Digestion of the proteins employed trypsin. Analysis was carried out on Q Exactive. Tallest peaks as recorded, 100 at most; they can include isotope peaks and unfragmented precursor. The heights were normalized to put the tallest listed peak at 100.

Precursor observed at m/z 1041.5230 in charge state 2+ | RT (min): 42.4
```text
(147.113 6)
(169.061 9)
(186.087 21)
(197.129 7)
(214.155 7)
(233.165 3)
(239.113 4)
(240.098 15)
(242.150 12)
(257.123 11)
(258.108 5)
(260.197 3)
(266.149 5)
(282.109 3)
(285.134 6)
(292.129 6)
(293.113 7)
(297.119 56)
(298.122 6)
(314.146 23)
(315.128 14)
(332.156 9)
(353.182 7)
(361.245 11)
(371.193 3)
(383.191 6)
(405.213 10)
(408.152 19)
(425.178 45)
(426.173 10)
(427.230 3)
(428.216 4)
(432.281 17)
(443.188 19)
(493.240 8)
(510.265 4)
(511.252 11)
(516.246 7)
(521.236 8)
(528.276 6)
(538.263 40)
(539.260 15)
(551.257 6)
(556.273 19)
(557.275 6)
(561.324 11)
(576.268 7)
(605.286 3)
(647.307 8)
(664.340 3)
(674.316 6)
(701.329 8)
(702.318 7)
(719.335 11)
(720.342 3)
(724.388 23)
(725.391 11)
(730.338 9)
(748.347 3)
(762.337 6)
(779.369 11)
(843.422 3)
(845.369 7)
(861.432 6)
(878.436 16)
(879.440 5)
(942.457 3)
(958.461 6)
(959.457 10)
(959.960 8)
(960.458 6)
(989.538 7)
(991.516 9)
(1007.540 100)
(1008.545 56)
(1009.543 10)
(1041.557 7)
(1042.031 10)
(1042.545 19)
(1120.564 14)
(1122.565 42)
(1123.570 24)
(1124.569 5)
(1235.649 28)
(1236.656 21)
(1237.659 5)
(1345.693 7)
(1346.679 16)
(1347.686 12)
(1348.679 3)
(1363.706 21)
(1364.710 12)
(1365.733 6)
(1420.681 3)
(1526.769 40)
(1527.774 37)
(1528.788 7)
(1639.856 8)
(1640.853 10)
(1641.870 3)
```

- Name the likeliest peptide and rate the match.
  EGQQLYQIDPSVYEATLK
Assignment confidence: almost certain, 98%

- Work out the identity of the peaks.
  147.11 → y1
169.06 → b2-H2O
186.09 → int(GQ)
214.16 → int(QL-CO)
242.15 → int(QL)
257.12 → int(QQ)
260.20 → y2
292.13 → int(YQ)
293.11 → int(YE)
297.12 → b3-H2O
298.12 → b3-H2O isotope
314.15 → int(GQQ)
315.13 → b3
361.25 → y3
405.21 → int(QLY)
425.18 → b4-H2O
427.23 → int(GQQL)
432.28 → y4
443.19 → b4
528.28 → a5
538.26 → b5-H2O
556.27 → b5
557.28 → b5 isotope
561.32 → y5
576.27 → int(PSVYE)
647.31 → int(PSVYEA)
701.33 → b6-H2O
719.34 → b6
720.34 → b6 isotope
724.39 → y6
725.39 → y6 isotope
989.54 → y9-H2O
1007.54 → y9
1008.55 → y9 isotope
1009.54 → y9 2nd isotope
1122.57 → y10
1123.57 → y10 isotope
1124.57 → y10 2nd isotope
1235.65 → y11
1236.66 → y11 isotope
1237.66 → y11 2nd isotope
1345.69 → y12-H2O
1346.68 → y12-NH3
1347.69 → y12-NH3 isotope
1348.68 → y12-NH3 2nd isotope
1363.71 → y12
1364.71 → y12 isotope
1526.77 → y13
1527.77 → y13 isotope
1528.79 → y13 2nd isotope
1639.86 → y14
1640.85 → y14 isotope
1641.87 → y14 2nd isotope

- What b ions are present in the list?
  b3, b4, b5 and b6.

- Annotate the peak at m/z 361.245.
  The signal at m/z 361.245 corresponds to y3, namely the last 3 residues (TLK), charge 1+.